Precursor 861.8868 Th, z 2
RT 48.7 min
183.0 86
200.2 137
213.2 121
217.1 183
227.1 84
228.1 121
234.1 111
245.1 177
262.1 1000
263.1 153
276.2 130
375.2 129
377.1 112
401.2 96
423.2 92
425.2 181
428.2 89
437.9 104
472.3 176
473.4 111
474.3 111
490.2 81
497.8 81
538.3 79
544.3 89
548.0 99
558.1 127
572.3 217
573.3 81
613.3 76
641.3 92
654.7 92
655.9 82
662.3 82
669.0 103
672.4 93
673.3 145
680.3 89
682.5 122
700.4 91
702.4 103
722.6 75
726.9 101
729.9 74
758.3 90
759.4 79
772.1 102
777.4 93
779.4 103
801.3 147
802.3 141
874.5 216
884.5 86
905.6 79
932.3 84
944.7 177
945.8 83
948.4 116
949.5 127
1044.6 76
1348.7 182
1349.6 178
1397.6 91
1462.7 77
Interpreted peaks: y3 at 425.2; y4 at 572.3; y5 at 700.4; y6 at 801.3; y7 at 948.4; y11 at 1348.7; b2 at 262.1; b3 at 375.2; b6 at 662.3; y8-NH3 at 1044.6; b2-NH3 at 245.1; b7-NH3 at 758.3; a2 at 234.1; y4 iso1 at 573.3; y11 iso1 at 1349.6
Candidates:
1) FNIGDDLFTQM[Oxidation]KYD (0.99)
Modified residues: oxidation on M11; Mass error: -1.0 ppm; Matched intensity: 35%; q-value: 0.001; Cleavage: one end was not made by the enzyme; Stretches of unproven order: F1-N2, G4-D6, K12-D14

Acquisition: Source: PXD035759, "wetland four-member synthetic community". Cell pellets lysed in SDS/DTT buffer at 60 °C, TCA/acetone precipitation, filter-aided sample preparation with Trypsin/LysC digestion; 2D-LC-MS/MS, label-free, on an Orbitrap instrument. Conditions of this sample: organism: Ruminiclostridium cellulolyticum + Desulfovibrio vulgaris + Methanospirillum hungatei + Methanosaeta concilii; strain: H10 + Hildenborough + JF-1 + GP6; material: cells (quad-culture cell pellet); medium: modified VM medium with 10 g/L cellulose. Digestion of the proteins employed trypsin. These are HCD spectra acquired on LTQ Orbitrap Elite. Low-resolution MS/MS; allow 0.5 m/z on fragment masses.